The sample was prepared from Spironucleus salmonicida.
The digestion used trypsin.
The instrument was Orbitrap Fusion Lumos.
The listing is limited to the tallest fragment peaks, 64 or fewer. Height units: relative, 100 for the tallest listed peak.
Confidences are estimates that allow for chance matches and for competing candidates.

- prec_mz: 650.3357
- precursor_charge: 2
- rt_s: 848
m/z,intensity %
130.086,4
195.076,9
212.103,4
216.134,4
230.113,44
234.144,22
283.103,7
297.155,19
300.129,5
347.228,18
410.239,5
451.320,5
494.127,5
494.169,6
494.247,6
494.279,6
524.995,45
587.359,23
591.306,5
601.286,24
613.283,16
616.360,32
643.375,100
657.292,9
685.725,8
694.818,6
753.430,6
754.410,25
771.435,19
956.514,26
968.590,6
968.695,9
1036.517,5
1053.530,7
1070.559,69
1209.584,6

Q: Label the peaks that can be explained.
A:
130.086  y1-NH3
212.103  b2-H2O
216.134  y2-H2O
230.113  b2
234.144  y2
297.155  int. QPA
300.129  int. QNG
347.228  y3
410.239  int. PAQI
643.375  y6
657.292  b6
753.430  y7-H2O
754.410  y7-NH3
771.435  y7
956.514  y9
1053.530  y10-NH3
1070.559  y10

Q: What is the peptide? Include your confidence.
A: TQNGQQPAQISK [0.99]

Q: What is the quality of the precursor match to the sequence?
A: The calculated m/z equals 650.3362; accordingly, the error equals -0.8 ppm.

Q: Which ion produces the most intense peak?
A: Peak m/z 643.375 -> y6: the last 6 residues (PAQISK), charge 1+.

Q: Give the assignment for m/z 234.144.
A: The peak at m/z 234.144 comes from y2, that is, the last 2 residues (SK), charge 1+.